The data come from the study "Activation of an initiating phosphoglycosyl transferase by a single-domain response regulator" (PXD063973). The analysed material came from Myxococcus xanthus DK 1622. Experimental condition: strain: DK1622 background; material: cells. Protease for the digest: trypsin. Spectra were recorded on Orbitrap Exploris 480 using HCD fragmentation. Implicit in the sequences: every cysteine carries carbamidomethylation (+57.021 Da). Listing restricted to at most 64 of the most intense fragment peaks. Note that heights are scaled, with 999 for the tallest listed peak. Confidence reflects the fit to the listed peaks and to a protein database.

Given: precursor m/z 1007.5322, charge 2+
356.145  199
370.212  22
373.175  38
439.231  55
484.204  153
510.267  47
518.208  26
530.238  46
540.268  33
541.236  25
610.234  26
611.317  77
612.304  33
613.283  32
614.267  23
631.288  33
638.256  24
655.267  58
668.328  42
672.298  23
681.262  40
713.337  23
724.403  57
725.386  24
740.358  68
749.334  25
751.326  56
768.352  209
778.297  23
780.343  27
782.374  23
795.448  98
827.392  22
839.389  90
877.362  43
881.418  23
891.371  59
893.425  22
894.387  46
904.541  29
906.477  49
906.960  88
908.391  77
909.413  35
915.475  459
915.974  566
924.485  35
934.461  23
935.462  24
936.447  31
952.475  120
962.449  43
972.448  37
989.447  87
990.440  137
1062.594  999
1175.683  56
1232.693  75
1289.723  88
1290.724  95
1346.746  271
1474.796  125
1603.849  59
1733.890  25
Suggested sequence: ALPEEQGGGIPAVALTAYTR [99%]
Mods: none | Error: -1.6 ppm | Explained intensity: 71% | Cleavages seen: 13 of 19 | Organism: Myxococcus xanthus | Residues whose order the peaks leave open: A1-L2, P3-E4, P11-V13, Y18-R20
Peak identities: 439.231 is y3 | 510.267 is y4 | 611.317 is y5 | 724.403 is y6 | 795.448 is y7 | 1062.594 is y10 | 1175.683 is y11 | 1232.693 is y12 | 1289.723 is y13 | 1346.746 is y14 | 1474.796 is y15 | 1603.849 is y16 | 915.475 is y18++ | 540.268 is b5 | 668.328 is b6 | 782.374 is b8 | 839.389 is b9 | 952.475 is b10 | 906.477 is y18-H2O++ | 906.960 is y18-NH3++ | 934.461 is b10-H2O | 935.462 is b10-NH3 | 924.485 is a10 | 356.145 is int(PEE) | 484.204 is int(PEEQ) | 915.974 is y18++ isotope | 1290.724 is y13 isotope